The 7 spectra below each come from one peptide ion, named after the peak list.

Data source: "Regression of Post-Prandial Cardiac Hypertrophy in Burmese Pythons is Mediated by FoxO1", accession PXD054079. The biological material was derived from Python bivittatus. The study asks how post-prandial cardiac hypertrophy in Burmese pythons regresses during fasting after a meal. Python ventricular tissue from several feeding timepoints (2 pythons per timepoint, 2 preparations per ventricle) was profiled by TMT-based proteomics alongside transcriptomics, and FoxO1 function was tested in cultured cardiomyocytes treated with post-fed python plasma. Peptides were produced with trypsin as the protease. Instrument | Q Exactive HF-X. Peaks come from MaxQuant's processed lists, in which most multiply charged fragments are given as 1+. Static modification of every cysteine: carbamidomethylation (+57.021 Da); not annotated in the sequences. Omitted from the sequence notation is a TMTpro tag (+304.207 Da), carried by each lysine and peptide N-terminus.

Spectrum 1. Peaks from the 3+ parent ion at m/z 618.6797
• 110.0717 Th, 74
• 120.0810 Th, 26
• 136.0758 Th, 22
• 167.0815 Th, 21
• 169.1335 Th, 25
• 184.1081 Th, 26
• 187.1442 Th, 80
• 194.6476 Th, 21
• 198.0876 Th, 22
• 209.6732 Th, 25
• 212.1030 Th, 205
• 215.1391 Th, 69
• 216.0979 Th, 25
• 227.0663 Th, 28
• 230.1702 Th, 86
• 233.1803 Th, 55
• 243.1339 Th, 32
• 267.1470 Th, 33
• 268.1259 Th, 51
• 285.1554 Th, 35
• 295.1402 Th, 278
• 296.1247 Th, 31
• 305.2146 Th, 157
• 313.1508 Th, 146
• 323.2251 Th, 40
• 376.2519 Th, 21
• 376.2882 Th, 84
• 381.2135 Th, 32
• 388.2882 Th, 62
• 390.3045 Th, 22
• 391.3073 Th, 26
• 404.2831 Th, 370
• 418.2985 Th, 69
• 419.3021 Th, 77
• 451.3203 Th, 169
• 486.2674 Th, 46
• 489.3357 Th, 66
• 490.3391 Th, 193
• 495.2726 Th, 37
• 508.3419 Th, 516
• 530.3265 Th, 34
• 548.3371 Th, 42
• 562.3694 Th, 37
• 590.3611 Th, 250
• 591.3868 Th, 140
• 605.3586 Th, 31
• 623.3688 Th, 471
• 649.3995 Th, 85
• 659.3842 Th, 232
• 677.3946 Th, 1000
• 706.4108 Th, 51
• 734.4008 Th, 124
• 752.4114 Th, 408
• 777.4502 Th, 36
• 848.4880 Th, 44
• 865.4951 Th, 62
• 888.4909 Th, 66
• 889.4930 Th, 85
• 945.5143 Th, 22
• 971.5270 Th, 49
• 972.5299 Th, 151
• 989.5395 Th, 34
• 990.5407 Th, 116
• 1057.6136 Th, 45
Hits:
  VWSPNTLEDGK: very strong, 99%
Modified residues: only the fixed ones | Calculated mass: 1853.0180 Da | Protein match: PDZ and LIM domain protein 4 (PDLIM4, A0A9F2R0F8) | Residues: 87-97
Fragment ions:
• 110.0717 Th, 74 [?]
• 120.0810 Th, 26 [?]
• 136.0758 Th, 22 [?]
• 167.0815 Th, 21 [?]
• 169.1335 Th, 25 [?]
• 184.1081 Th, 26 [internal PN-CO]
• 187.1442 Th, 80 [internal TL-CO]
• 194.6476 Th, 21 [?]
• 198.0876 Th, 22 [internal NT-H2O]
• 209.6732 Th, 25 [?]
• 212.1030 Th, 205 [internal PN]
• 215.1391 Th, 69 [internal TL]
• 216.0979 Th, 25 [internal NT]
• 227.0663 Th, 28 [?]
• 230.1702 Th, 86 [?]
• 233.1803 Th, 55 [?]
• 243.1339 Th, 32 [internal LE]
• 267.1470 Th, 33 [?]
• 268.1259 Th, 51 [?]
• 285.1554 Th, 35 [?]
• 295.1402 Th, 278 [internal PNT-H2O]
• 296.1247 Th, 31 [?]
• 305.2146 Th, 157 [intact tag]
• 313.1508 Th, 146 [internal PNT]
• 323.2251 Th, 40 [?]
• 376.2519 Th, 21 [?]
• 376.2882 Th, 84 [a1+]
• 381.2135 Th, 32 [?]
• 388.2882 Th, 62 [?]
• 390.3045 Th, 22 [?]
• 391.3073 Th, 26 [?]
• 404.2831 Th, 370 [b1+]
• 418.2985 Th, 69 [?]
• 419.3021 Th, 77 [?]
• 451.3203 Th, 169 [y1+]
• 486.2674 Th, 46 [?]
• 489.3357 Th, 66 [?]
• 490.3391 Th, 193 [?]
• 495.2726 Th, 37 [?]
• 508.3419 Th, 516 [y2+]
• 530.3265 Th, 34 [?]
• 548.3371 Th, 42 [?]
• 562.3694 Th, 37 [a2+]
• 590.3611 Th, 250 [b2+]
• 591.3868 Th, 140 [?]
• 605.3586 Th, 31 [y3-H2O+]
• 623.3688 Th, 471 [y3+]
• 649.3995 Th, 85 [a3+]
• 659.3842 Th, 232 [b3-H2O+]
• 677.3946 Th, 1000 [b3+]
• 706.4108 Th, 51 [?]
• 734.4008 Th, 124 [y4-H2O+]
• 752.4114 Th, 408 [y4+]
• 777.4502 Th, 36 [?]
• 848.4880 Th, 44 [?]
• 865.4951 Th, 62 [y5+]
• 888.4909 Th, 66 [b5+]
• 889.4930 Th, 85 [?]
• 945.5143 Th, 22 [?]
• 971.5270 Th, 49 [b6-H2O+]
• 972.5299 Th, 151 [?]
• 989.5395 Th, 34 [b6+]
• 990.5407 Th, 116 [?]
• 1057.6136 Th, 45 [?]

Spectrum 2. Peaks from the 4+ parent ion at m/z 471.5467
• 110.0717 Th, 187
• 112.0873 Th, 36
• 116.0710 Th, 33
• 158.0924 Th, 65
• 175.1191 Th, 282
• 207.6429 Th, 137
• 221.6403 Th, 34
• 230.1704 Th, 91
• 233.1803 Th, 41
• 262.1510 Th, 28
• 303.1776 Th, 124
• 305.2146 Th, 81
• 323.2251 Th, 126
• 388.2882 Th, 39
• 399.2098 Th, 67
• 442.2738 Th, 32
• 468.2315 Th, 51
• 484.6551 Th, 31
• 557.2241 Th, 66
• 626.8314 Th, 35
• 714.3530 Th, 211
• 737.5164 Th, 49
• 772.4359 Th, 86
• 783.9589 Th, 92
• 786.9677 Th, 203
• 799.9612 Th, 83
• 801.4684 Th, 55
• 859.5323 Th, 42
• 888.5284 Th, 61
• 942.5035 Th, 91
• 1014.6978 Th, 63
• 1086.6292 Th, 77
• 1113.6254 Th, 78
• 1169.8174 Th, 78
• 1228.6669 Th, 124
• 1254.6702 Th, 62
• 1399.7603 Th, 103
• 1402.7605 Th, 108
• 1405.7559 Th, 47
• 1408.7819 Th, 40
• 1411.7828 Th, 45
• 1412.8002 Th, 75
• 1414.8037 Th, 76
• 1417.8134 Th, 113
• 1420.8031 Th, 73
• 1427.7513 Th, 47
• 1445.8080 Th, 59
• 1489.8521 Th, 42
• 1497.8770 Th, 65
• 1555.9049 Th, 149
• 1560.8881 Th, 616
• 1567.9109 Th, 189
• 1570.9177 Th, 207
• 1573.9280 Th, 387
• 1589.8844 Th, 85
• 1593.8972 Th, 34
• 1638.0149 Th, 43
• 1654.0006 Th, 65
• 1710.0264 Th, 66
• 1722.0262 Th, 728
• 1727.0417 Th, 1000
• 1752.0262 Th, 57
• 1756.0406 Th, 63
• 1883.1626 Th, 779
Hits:
  KKPGQEGAR: strong, 90%
Modified residues: only the fixed ones | Calculated mass: 1882.1570 Da | Protein match: Small ribosomal subunit protein uS9m (MRPS9, A0A9F3QTI5) | Residues: 366-374
Fragment ions:
• 110.0717 Th, 187 [?]
• 112.0873 Th, 36 [imm(R-NH3)]
• 116.0710 Th, 33 [?]
• 158.0924 Th, 65 [y1-NH3+]
• 175.1191 Th, 282 [y1+]
• 207.6429 Th, 137 [?]
• 221.6403 Th, 34 [?]
• 230.1704 Th, 91 [?]
• 233.1803 Th, 41 [?]
• 262.1510 Th, 28 [?]
• 303.1776 Th, 124 [y3+]
• 305.2146 Th, 81 [intact tag]
• 323.2251 Th, 126 [?]
• 388.2882 Th, 39 [?]
• 399.2098 Th, 67 [?]
• 442.2738 Th, 32 [?]
• 468.2315 Th, 51 [?]
• 484.6551 Th, 31 [b5+++]
• 557.2241 Th, 66 [?]
• 626.8314 Th, 35 [?]
• 714.3530 Th, 211 [y7+]
• 737.5164 Th, 49 [b1+]
• 772.4359 Th, 86 [?]
• 783.9589 Th, 92 [?]
• 786.9677 Th, 203 [?]
• 799.9612 Th, 83 [?]
• 801.4684 Th, 55 [?]
• 859.5323 Th, 42 [?]
• 888.5284 Th, 61 [?]
• 942.5035 Th, 91 [?]
• 1014.6978 Th, 63 [?]
• 1086.6292 Th, 77 [?]
• 1113.6254 Th, 78 [?]
• 1169.8174 Th, 78 [b2+]
• 1228.6669 Th, 124 [?]
• 1254.6702 Th, 62 [?]
• 1399.7603 Th, 103 [?]
• 1402.7605 Th, 108 [?]
• 1405.7559 Th, 47 [?]
• 1408.7819 Th, 40 [?]
• 1411.7828 Th, 45 [?]
• 1412.8002 Th, 75 [?]
• 1414.8037 Th, 76 [?]
• 1417.8134 Th, 113 [?]
• 1420.8031 Th, 73 [?]
• 1427.7513 Th, 47 [?]
• 1445.8080 Th, 59 [?]
• 1489.8521 Th, 42 [?]
• 1497.8770 Th, 65 [?]
• 1555.9049 Th, 149 [?]
• 1560.8881 Th, 616 [?]
• 1567.9109 Th, 189 [?]
• 1570.9177 Th, 207 [?]
• 1573.9280 Th, 387 [?]
• 1589.8844 Th, 85 [?]
• 1593.8972 Th, 34 [?]
• 1638.0149 Th, 43 [b7+]
• 1654.0006 Th, 65 [?]
• 1710.0264 Th, 66 [?]
• 1722.0262 Th, 728 [?]
• 1727.0417 Th, 1000 [?]
• 1752.0262 Th, 57 [?]
• 1756.0406 Th, 63 [?]
• 1883.1626 Th, 779 [precursor+]

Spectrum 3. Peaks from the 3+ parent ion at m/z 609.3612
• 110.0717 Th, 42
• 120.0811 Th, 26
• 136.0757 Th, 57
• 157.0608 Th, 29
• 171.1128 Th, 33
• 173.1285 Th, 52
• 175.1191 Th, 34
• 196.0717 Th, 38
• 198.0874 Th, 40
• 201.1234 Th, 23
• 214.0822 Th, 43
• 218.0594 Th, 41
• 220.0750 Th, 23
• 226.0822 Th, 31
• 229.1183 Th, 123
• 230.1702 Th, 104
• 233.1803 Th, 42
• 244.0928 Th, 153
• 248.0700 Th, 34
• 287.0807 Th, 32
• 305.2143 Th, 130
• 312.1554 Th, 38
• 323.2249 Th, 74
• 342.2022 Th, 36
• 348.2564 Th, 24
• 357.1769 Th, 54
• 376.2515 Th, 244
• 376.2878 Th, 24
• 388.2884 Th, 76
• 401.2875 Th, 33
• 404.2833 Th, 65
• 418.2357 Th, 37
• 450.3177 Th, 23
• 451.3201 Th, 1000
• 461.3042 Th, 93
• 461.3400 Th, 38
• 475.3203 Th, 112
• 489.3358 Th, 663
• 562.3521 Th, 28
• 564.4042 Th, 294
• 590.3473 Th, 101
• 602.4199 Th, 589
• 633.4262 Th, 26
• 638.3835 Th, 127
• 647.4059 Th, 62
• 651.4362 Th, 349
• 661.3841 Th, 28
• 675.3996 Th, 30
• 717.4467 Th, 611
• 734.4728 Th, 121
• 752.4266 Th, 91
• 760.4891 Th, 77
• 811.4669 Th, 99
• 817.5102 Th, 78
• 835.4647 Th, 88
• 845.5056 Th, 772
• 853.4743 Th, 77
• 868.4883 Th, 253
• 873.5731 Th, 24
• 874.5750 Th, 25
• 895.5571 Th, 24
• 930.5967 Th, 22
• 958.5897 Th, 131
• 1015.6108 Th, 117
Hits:
  AILDQLGCSIK: very strong, 99%
Modified residues: only the fixed ones | Calculated mass: 1825.0629 Da | Protein match: NLR family member X1 (NLRX1, A0A9F2R7V6) | Residues: 658-668
Fragment ions:
• 110.0717 Th, 42 [?]
• 120.0811 Th, 26 [?]
• 136.0757 Th, 57 [?]
• 157.0608 Th, 29 [?]
• 171.1128 Th, 33 [internal LG]
• 173.1285 Th, 52 [internal SI-CO]
• 175.1191 Th, 34 [?]
• 196.0717 Th, 38 [?]
• 198.0874 Th, 40 [?]
• 201.1234 Th, 23 [internal SI]
• 214.0822 Th, 43 [?]
• 218.0594 Th, 41 [internal GC]
• 220.0750 Th, 23 [internal CS-CO]
• 226.0822 Th, 31 [?]
• 229.1183 Th, 123 [internal LD]
• 230.1702 Th, 104 [?]
• 233.1803 Th, 42 [?]
• 244.0928 Th, 153 [internal DQ]
• 248.0700 Th, 34 [internal CS]
• 287.0807 Th, 32 [?]
• 305.2143 Th, 130 [intact tag]
• 312.1554 Th, 38 [?]
• 323.2249 Th, 74 [?]
• 342.2022 Th, 36 [internal ILD]
• 348.2564 Th, 24 [a1+]
• 357.1769 Th, 54 [internal LDQ]
• 376.2515 Th, 244 [b1+]
• 376.2878 Th, 24 [?]
• 388.2884 Th, 76 [?]
• 401.2875 Th, 33 [?]
• 404.2833 Th, 65 [?]
• 418.2357 Th, 37 [?]
• 450.3177 Th, 23 [?]
• 451.3201 Th, 1000 [y1+]
• 461.3042 Th, 93 [?]
• 461.3400 Th, 38 [a2+]
• 475.3203 Th, 112 [?]
• 489.3358 Th, 663 [b2+]
• 562.3521 Th, 28 [?]
• 564.4042 Th, 294 [y2+]
• 590.3473 Th, 101 [?]
• 602.4199 Th, 589 [b3+]
• 633.4262 Th, 26 [y3-H2O+]
• 638.3835 Th, 127 [?]
• 647.4059 Th, 62 [?]
• 651.4362 Th, 349 [y3+]
• 661.3841 Th, 28 [?]
• 675.3996 Th, 30 [?]
• 717.4467 Th, 611 [b4+]
• 734.4728 Th, 121 [?]
• 752.4266 Th, 91 [?]
• 760.4891 Th, 77 [?]
• 811.4669 Th, 99 [y4+]
• 817.5102 Th, 78 [a5+]
• 835.4647 Th, 88 [?]
• 845.5056 Th, 772 [b5+]
• 853.4743 Th, 77 [?]
• 868.4883 Th, 253 [y5+]
• 873.5731 Th, 24 [?]
• 874.5750 Th, 25 [?]
• 895.5571 Th, 24 [?]
• 930.5967 Th, 22 [a6+]
• 958.5897 Th, 131 [b6+]
• 1015.6108 Th, 117 [b7+]

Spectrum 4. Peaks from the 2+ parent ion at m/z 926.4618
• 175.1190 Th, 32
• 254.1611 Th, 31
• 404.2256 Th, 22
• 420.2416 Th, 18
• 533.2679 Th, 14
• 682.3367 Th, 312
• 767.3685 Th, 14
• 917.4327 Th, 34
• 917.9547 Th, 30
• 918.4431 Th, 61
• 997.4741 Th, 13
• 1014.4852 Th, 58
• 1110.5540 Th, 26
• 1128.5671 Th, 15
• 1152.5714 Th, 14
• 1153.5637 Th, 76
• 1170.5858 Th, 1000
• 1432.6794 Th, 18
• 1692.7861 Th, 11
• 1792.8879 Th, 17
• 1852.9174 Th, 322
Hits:
  DFDPRPSAEESAAR: strong, 90%
Modified residues: only the fixed ones | Calculated mass: 1850.9083 Da | Protein match: Zona occludens protein 1 (TJP1, A0A9F5IN09) | Residues: 1175-1188
Fragment ions:
• 175.1190 Th, 32 [y1+]
• 254.1611 Th, 31 [internal PR]
• 404.2256 Th, 22 [y4+]
• 420.2416 Th, 18 [b1+]
• 533.2679 Th, 14 [y5+]
• 682.3367 Th, 312 [b3+]
• 767.3685 Th, 14 [?]
• 917.4327 Th, 34 [y9+]
• 917.9547 Th, 30 [precursor-NH3++]
• 918.4431 Th, 61 [?]
• 997.4741 Th, 13 [?]
• 1014.4852 Th, 58 [?]
• 1110.5540 Th, 26 [?]
• 1128.5671 Th, 15 [?]
• 1152.5714 Th, 14 [y11-H2O+]
• 1153.5637 Th, 76 [y11-NH3+]
• 1170.5858 Th, 1000 [y11+]
• 1432.6794 Th, 18 [y13+]
• 1692.7861 Th, 11 [?]
• 1792.8879 Th, 17 [?]
• 1852.9174 Th, 322 [?]

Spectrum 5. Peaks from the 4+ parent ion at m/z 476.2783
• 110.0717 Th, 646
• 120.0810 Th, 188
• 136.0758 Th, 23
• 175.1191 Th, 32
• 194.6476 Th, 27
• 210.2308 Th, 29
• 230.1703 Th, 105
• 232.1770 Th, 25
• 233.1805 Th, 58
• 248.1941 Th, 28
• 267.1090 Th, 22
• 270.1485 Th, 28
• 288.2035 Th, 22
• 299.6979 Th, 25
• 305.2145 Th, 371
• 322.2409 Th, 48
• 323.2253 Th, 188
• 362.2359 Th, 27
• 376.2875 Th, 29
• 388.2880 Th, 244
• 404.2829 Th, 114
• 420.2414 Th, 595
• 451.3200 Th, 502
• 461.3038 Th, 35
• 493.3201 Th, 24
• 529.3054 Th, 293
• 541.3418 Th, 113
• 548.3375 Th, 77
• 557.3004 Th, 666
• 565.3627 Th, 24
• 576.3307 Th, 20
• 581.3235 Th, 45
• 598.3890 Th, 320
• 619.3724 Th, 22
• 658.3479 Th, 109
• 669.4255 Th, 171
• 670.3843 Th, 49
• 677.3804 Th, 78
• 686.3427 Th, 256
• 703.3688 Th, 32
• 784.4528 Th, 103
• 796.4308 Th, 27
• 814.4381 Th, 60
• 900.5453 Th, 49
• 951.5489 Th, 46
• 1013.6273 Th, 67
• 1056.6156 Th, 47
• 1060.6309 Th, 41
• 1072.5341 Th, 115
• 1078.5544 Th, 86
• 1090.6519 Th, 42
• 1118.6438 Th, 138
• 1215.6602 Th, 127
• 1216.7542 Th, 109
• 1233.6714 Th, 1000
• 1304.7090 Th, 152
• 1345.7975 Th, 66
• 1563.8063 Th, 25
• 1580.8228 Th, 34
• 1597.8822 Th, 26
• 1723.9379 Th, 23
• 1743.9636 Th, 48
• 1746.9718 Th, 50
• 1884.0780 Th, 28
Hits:
  DHEKDAFK: very strong, 99%
Modified residues: only the fixed ones | Calculated mass: 1901.0828 Da | Protein match: Nicotinamide phosphoribosyltransferase (NAMPT, A0A9F2R933) | Residues: 237-244
Fragment ions:
• 110.0717 Th, 646 [imm(H)]
• 120.0810 Th, 188 [imm(F)]
• 136.0758 Th, 23 [?]
• 175.1191 Th, 32 [?]
• 194.6476 Th, 27 [?]
• 210.2308 Th, 29 [?]
• 230.1703 Th, 105 [?]
• 232.1770 Th, 25 [?]
• 233.1805 Th, 58 [?]
• 248.1941 Th, 28 [?]
• 267.1090 Th, 22 [internal HE]
• 270.1485 Th, 28 [b2-H2O++]
• 288.2035 Th, 22 [?]
• 299.6979 Th, 25 [y2++]
• 305.2145 Th, 371 [intact tag]
• 322.2409 Th, 48 [?]
• 323.2253 Th, 188 [?]
• 362.2359 Th, 27 [?]
• 376.2875 Th, 29 [?]
• 388.2880 Th, 244 [?]
• 404.2829 Th, 114 [?]
• 420.2414 Th, 595 [b1+]
• 451.3200 Th, 502 [y1+]
• 461.3038 Th, 35 [?]
• 493.3201 Th, 24 [?]
• 529.3054 Th, 293 [a2+]
• 541.3418 Th, 113 [?]
• 548.3375 Th, 77 [internal KD]
• 557.3004 Th, 666 [b2+]
• 565.3627 Th, 24 [?]
• 576.3307 Th, 20 [?]
• 581.3235 Th, 45 [?]
• 598.3890 Th, 320 [y2+]
• 619.3724 Th, 22 [internal KDA]
• 658.3479 Th, 109 [a3+]
• 669.4255 Th, 171 [y3+]
• 670.3843 Th, 49 [?]
• 677.3804 Th, 78 [internal EKD]
• 686.3427 Th, 256 [b3+]
• 703.3688 Th, 32 [?]
• 784.4528 Th, 103 [y4+]
• 796.4308 Th, 27 [?]
• 814.4381 Th, 60 [internal HEKD]
• 900.5453 Th, 49 [?]
• 951.5489 Th, 46 [precursor++]
• 1013.6273 Th, 67 [?]
• 1056.6156 Th, 47 [?]
• 1060.6309 Th, 41 [?]
• 1072.5341 Th, 115 [?]
• 1078.5544 Th, 86 [?]
• 1090.6519 Th, 42 [a4+]
• 1118.6438 Th, 138 [b4+]
• 1215.6602 Th, 127 [b5-H2O+]
• 1216.7542 Th, 109 [y5+]
• 1233.6714 Th, 1000 [b5+]
• 1304.7090 Th, 152 [b6+]
• 1345.7975 Th, 66 [y6+]
• 1563.8063 Th, 25 [?]
• 1580.8228 Th, 34 [?]
• 1597.8822 Th, 26 [?]
• 1723.9379 Th, 23 [?]
• 1743.9636 Th, 48 [?]
• 1746.9718 Th, 50 [?]
• 1884.0780 Th, 28 [?]

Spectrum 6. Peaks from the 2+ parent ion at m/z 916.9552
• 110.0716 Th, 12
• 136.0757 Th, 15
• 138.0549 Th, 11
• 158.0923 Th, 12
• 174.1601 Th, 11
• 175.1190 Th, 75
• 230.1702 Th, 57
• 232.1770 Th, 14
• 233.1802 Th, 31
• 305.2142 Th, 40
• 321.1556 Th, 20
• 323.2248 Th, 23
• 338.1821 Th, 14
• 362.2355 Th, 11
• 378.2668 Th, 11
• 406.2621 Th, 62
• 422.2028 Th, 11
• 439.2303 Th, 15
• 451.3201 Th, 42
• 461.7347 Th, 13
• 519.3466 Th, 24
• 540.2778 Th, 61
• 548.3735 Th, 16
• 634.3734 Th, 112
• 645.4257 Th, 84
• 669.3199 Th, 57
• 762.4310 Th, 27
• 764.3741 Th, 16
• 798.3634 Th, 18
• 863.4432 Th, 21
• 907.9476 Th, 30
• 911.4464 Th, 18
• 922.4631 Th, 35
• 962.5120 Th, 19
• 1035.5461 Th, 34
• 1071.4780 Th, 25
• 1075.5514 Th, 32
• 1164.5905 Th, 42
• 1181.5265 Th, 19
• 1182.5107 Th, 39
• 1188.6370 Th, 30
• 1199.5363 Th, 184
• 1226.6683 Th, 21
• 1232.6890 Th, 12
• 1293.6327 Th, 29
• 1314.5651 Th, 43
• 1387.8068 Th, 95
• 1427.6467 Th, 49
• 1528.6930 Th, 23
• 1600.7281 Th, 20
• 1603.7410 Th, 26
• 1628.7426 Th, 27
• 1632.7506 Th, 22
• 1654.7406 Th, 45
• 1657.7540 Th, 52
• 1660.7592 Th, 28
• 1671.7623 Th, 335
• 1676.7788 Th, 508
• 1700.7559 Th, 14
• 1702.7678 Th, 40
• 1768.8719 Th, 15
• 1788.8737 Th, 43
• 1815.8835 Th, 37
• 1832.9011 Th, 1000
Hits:
  TLDQCLEETTYR: very strong, 99%
Modified residues: only the fixed ones | Calculated mass: 1831.8947 Da | Protein match: Medium-chain acyl-CoA ligase ACSF2, mitochondrial (LOC103057323, A0A9F2RDH4) | Residues: 25-36
Fragment ions:
• 110.0716 Th, 12 [?]
• 136.0757 Th, 15 [imm(Y)]
• 138.0549 Th, 11 [?]
• 158.0923 Th, 12 [y1-NH3+]
• 174.1601 Th, 11 [?]
• 175.1190 Th, 75 [y1+]
• 230.1702 Th, 57 [?]
• 232.1770 Th, 14 [?]
• 233.1802 Th, 31 [?]
• 305.2142 Th, 40 [intact tag]
• 321.1556 Th, 20 [y2-NH3+]
• 323.2248 Th, 23 [?]
• 338.1821 Th, 14 [y2+]
• 362.2355 Th, 11 [?]
• 378.2668 Th, 11 [a1+]
• 406.2621 Th, 62 [b1+]
• 422.2028 Th, 11 [y3-NH3+]
• 439.2303 Th, 15 [y3+]
• 451.3201 Th, 42 [?]
• 461.7347 Th, 13 [?]
• 519.3466 Th, 24 [b2+]
• 540.2778 Th, 61 [y4+]
• 548.3735 Th, 16 [?]
• 634.3734 Th, 112 [b3+]
• 645.4257 Th, 84 [?]
• 669.3199 Th, 57 [y5+]
• 762.4310 Th, 27 [b4+]
• 764.3741 Th, 16 [?]
• 798.3634 Th, 18 [y6+]
• 863.4432 Th, 21 [?]
• 907.9476 Th, 30 [precursor-H2O++]
• 911.4464 Th, 18 [y7+]
• 922.4631 Th, 35 [b5+]
• 962.5120 Th, 19 [?]
• 1035.5461 Th, 34 [b6+]
• 1071.4780 Th, 25 [y8+]
• 1075.5514 Th, 32 [?]
• 1164.5905 Th, 42 [b7+]
• 1181.5265 Th, 19 [y9-H2O+]
• 1182.5107 Th, 39 [y9-NH3+]
• 1188.6370 Th, 30 [?]
• 1199.5363 Th, 184 [y9+]
• 1226.6683 Th, 21 [?]
• 1232.6890 Th, 12 [?]
• 1293.6327 Th, 29 [b8+]
• 1314.5651 Th, 43 [y10+]
• 1387.8068 Th, 95 [?]
• 1427.6467 Th, 49 [y11+]
• 1528.6930 Th, 23 [?]
• 1600.7281 Th, 20 [?]
• 1603.7410 Th, 26 [?]
• 1628.7426 Th, 27 [?]
• 1632.7506 Th, 22 [?]
• 1654.7406 Th, 45 [?]
• 1657.7540 Th, 52 [?]
• 1660.7592 Th, 28 [?]
• 1671.7623 Th, 335 [?]
• 1676.7788 Th, 508 [?]
• 1700.7559 Th, 14 [?]
• 1702.7678 Th, 40 [?]
• 1768.8719 Th, 15 [?]
• 1788.8737 Th, 43 [?]
• 1815.8835 Th, 37 [?]
• 1832.9011 Th, 1000 [precursor+]

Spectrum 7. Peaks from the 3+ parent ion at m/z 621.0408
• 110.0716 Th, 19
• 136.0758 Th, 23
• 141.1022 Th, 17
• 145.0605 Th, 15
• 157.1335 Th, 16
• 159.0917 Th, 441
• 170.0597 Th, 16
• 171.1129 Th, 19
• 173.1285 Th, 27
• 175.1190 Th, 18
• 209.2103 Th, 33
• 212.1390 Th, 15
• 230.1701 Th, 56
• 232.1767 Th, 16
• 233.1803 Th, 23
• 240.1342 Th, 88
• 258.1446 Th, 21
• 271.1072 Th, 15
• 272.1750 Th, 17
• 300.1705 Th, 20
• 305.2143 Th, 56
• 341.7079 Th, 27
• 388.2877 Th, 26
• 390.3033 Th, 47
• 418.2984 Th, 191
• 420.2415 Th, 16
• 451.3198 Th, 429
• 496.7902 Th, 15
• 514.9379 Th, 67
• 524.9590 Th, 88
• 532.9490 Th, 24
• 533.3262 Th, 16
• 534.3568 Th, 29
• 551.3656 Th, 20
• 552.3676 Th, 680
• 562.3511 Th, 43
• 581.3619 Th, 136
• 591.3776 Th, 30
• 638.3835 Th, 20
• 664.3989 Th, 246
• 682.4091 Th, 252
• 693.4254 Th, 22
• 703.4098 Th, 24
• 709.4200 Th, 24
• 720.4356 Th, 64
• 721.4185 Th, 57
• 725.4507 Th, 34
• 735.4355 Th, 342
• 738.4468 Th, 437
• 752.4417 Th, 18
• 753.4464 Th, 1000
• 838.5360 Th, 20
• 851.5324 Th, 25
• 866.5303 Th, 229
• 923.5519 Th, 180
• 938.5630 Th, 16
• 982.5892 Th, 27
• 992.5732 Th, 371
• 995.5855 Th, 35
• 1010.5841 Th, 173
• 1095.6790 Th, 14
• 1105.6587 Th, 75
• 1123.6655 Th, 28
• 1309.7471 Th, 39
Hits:
  IYTAIGSLWTK: very strong, 99%
Modified residues: only the fixed ones | Calculated mass: 1860.1006 Da | Protein match: MICOS complex subunit (APOOL, A0A9F2R287) | Residues: 174-184
Fragment ions:
• 110.0716 Th, 19 [?]
• 136.0758 Th, 23 [imm(Y)]
• 141.1022 Th, 17 [?]
• 145.0605 Th, 15 [internal GS]
• 157.1335 Th, 16 [?]
• 159.0917 Th, 441 [imm(W)]
• 170.0597 Th, 16 [?]
• 171.1129 Th, 19 [internal IG]
• 173.1285 Th, 27 [?]
• 175.1190 Th, 18 [?]
• 209.2103 Th, 33 [?]
• 212.1390 Th, 15 [?]
• 230.1701 Th, 56 [?]
• 232.1767 Th, 16 [?]
• 233.1803 Th, 23 [?]
• 240.1342 Th, 88 [internal IGS-H2O]
• 258.1446 Th, 21 [internal IGS]
• 271.1072 Th, 15 [?]
• 272.1750 Th, 17 [internal LW-CO]
• 300.1705 Th, 20 [internal LW]
• 305.2143 Th, 56 [intact tag]
• 341.7079 Th, 27 [?]
• 388.2877 Th, 26 [?]
• 390.3033 Th, 47 [a1+]
• 418.2984 Th, 191 [b1+]
• 420.2415 Th, 16 [?]
• 451.3198 Th, 429 [y1+]
• 496.7902 Th, 15 [?]
• 514.9379 Th, 67 [?]
• 524.9590 Th, 88 [?]
• 532.9490 Th, 24 [?]
• 533.3262 Th, 16 [?]
• 534.3568 Th, 29 [y2-H2O+]
• 551.3656 Th, 20 [?]
• 552.3676 Th, 680 [y2+]
• 562.3511 Th, 43 [?]
• 581.3619 Th, 136 [b2+]
• 591.3776 Th, 30 [?]
• 638.3835 Th, 20 [?]
• 664.3989 Th, 246 [b3-H2O+]
• 682.4091 Th, 252 [b3+]
• 693.4254 Th, 22 [?]
• 703.4098 Th, 24 [?]
• 709.4200 Th, 24 [?]
• 720.4356 Th, 64 [y3-H2O+]
• 721.4185 Th, 57 [y3-NH3+]
• 725.4507 Th, 34 [a4+]
• 735.4355 Th, 342 [b4-H2O+]
• 738.4468 Th, 437 [y3+]
• 752.4417 Th, 18 [?]
• 753.4464 Th, 1000 [b4+]
• 838.5360 Th, 20 [a5+]
• 851.5324 Th, 25 [y4+]
• 866.5303 Th, 229 [b5+]
• 923.5519 Th, 180 [b6+]
• 938.5630 Th, 16 [y5+]
• 982.5892 Th, 27 [a7+]
• 992.5732 Th, 371 [b7-H2O+]
• 995.5855 Th, 35 [y6+]
• 1010.5841 Th, 173 [b7+]
• 1095.6790 Th, 14 [a8+]
• 1105.6587 Th, 75 [b8-H2O+]
• 1123.6655 Th, 28 [b8+]
• 1309.7471 Th, 39 [b9+]